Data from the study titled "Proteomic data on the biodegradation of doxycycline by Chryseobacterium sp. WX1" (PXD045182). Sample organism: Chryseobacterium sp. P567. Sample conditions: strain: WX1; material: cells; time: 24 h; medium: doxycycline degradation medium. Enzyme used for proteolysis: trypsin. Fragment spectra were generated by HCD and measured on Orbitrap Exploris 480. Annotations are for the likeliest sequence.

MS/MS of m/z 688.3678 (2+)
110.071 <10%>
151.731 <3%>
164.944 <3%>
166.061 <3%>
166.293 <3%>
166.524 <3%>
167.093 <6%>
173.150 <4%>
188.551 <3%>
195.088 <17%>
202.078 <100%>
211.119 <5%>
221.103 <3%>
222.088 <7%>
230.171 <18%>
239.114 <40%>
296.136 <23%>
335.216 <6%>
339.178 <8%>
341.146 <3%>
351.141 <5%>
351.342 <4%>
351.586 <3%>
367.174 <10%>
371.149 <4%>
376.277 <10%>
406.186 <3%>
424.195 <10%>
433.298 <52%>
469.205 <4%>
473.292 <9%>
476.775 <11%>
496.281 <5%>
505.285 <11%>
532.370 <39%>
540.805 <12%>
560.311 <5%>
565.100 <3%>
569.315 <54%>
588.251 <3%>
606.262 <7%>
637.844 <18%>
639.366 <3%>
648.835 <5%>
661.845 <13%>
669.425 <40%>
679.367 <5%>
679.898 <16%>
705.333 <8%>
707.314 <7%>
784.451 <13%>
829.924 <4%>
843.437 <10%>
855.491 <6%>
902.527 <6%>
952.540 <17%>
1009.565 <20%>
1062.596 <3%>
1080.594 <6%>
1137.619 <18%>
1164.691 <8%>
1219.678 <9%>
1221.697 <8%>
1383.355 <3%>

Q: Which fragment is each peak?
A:
| m/z | ion |
|---|---|
| 376.28 | y_1 |
| 433.30 | y_2 |
| 532.37 | y_3 |
| 669.43 | y_4 |
| 784.45 | y_5 |
| 855.49 | y_6 |
| 952.54 | y_7 |
| 476.78 | y_7 2+ |
| 1009.57 | y_8 |
| 505.29 | y_8 2+ |
| 1080.59 | y_9 |
| 540.81 | y_9 2+ |
| 1137.62 | y_10 |
| 569.32 | y_10 2+ |
| 637.84 | y_11 2+ |
| 239.11 | b_2 |
| 296.14 | b_3 |
| 367.17 | b_4 |
| 424.20 | b_5 |
| 707.31 | b_8 |
| 496.28 | y_8-H2O 2+ |
| 1062.60 | y_9-H2O |
| 560.31 | y_10-H2O 2+ |
| 221.10 | b_2-H2O |
| 406.19 | b_5-H2O |
| 211.12 | a_2 |
| 339.18 | a_4 |
| 679.37 | prec-H2O 2+ |
| 167.09 | int. HG-CO |
| 195.09 | int. HG |
| 341.15 | int. GPAD |
| 110.07 | imm. H |
| 230.17 | cleaved tag |

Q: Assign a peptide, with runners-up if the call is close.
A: THGAGPADHVGK[TMT6plex]
ID confidence: 99%
Could also be: none found

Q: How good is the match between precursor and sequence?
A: Theoretical m/z 688.3676; mass error +0.3 ppm.

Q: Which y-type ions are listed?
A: y1, y2, y3, y4, y5, y6, y7, y8, y9, y10 and y11.

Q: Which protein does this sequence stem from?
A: Catalase-peroxidase (katG, A0A411DK29, Chryseobacterium indologenes), residues 295 to 306.